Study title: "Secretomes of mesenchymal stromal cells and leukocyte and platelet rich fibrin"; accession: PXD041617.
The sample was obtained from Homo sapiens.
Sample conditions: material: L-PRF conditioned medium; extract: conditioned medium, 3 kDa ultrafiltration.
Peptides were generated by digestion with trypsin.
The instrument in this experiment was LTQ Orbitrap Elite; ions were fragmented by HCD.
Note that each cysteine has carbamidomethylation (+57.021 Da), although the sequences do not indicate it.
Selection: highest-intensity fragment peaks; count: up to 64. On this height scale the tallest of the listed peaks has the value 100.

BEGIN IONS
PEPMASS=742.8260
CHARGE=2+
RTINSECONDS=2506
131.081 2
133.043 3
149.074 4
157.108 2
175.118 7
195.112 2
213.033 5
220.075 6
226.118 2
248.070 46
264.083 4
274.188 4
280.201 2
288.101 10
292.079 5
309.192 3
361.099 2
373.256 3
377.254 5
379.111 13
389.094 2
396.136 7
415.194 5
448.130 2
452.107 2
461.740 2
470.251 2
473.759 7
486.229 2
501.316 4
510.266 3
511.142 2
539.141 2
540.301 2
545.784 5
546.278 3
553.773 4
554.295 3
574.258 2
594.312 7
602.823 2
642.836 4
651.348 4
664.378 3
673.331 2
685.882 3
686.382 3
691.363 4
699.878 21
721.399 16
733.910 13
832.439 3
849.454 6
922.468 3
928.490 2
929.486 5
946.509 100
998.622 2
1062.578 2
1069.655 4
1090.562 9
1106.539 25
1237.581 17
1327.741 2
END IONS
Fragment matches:
175.118 y1
274.188 y2
373.256 y3
501.316 y4
664.378 y5
721.399 y6
849.454 y7
946.509 y8
473.759 y8^2
1106.539 y9
553.773 y9^2
1237.581 y10
248.070 b2
379.111 b3
539.141 b4
157.108 y1-H2O
832.439 y7-NH3
929.486 y8-NH3
361.099 b3-H2O
220.075 a2
511.142 a4
226.118 internal-PQ
264.083 internal-CM-CO
292.079 internal-CM
452.107 internal-CMC
574.258 internal-PQGYQ
673.331 internal-PQGYQV
133.043 imm C(cam)
Suggested sequence: SCMCPQGYQVVR
Posterior probability: 99%
Molecular formula: C60H97N19O19S3 | Calculated monoisotopic mass: 1483.6370 Da | Precursor error: +0.3 ppm | Intensity explained: 66% | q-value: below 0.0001 | From protein: EGF-containing fibulin-like extracellular matrix protein 1 (EFEMP1, Q12805) | Protein positions: 317-328 | Taxon: Homo sapiens | Peptide ends: one end was not made by the enzyme | Order not fixed by the main ion series: S1-C2